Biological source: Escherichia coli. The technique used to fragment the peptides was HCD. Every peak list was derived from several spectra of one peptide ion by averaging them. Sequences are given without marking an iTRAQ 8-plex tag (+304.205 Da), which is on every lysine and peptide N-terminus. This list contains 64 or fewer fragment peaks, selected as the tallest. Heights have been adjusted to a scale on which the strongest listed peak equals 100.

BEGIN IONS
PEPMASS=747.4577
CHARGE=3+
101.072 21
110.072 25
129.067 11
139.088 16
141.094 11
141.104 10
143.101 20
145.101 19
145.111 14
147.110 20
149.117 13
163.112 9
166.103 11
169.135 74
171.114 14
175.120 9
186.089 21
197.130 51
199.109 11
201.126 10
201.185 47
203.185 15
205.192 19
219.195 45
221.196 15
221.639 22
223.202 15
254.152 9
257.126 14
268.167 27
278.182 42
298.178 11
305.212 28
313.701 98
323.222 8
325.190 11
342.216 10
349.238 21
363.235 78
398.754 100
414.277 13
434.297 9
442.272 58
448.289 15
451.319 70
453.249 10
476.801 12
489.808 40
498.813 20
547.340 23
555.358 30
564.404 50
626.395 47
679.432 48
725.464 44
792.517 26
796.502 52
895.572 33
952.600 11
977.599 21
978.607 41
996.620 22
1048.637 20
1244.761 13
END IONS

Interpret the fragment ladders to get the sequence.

Precursor neutral mass is 2239.351 Da (m/z 747.4577, charge state 3+).

Beginning at water plus a proton (19.018), read the y ions from the C-terminus:
y1 451.319: +432.301 = K(+304.21)
y2 564.404: +113.085 = L/I
y3 679.432: +115.028 = D
y4 792.517: +113.085 = L/I
y6 977.599: +185.082 = possibly A + N, or G + Q
y7 1048.637: +71.038 = A
y9 1244.761: +196.124 = possibly P + V
Whole peptide (MH+) minus the last y ion: 995.60 = an unassigned stretch

Take a proton (1.007) as the start and read the b series from the N-terminus:
b1 442.272: +441.265 = H with the terminal +304.21
b2 555.358: +113.086 = L/I
b3 626.395: +71.037 = A
b4 725.464: +99.069 = V
b5 796.502: +71.038 = A
b6 895.572: +99.070 = V
b7 996.620: +101.048 = T

These steps get as far as HLAVAVT{196.124}A{185.082}LDLK, leaving the gaps open. Mass does not tell L from I, so L stands for either.

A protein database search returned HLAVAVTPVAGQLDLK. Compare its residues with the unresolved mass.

PV accounts for the 196.124 gap (calc. 196.121).
GQ accounts for the 185.082 gap (calc. 185.080).
Peptide mass: 2239.351 Da (calculated).

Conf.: firm, 99%
Labelled peaks:
y1	451.319
y2	564.404
y3	679.432
y4	792.517
y6	977.599
y7	1048.637
y9	1244.761
b1	442.272
b1 2+	221.639
b2	555.358
b2 2+	278.182
b3	626.395
b3 2+	313.701
b4	725.464
b4 2+	363.235
b5	796.502
b5 2+	398.754
b6	895.572
b6 2+	448.289
b7	996.620
b7 2+	498.813
b8 2+	547.340
y1-NH3	434.297
b7-H2O	978.607
b7-H2O 2+	489.808
a1	414.277
internal AG	129.067
internal PV-CO	169.135
internal AV	171.114
internal GQ	186.089
internal PV	197.130
internal TP	199.109
internal VT	201.126
internal AGQ	257.126
internal PVA	268.167
internal VTP	298.178
internal PVAG	325.190
internal PVAGQ	453.249
imm(Q)	101.072
imm(H)	110.072
tag ion	305.212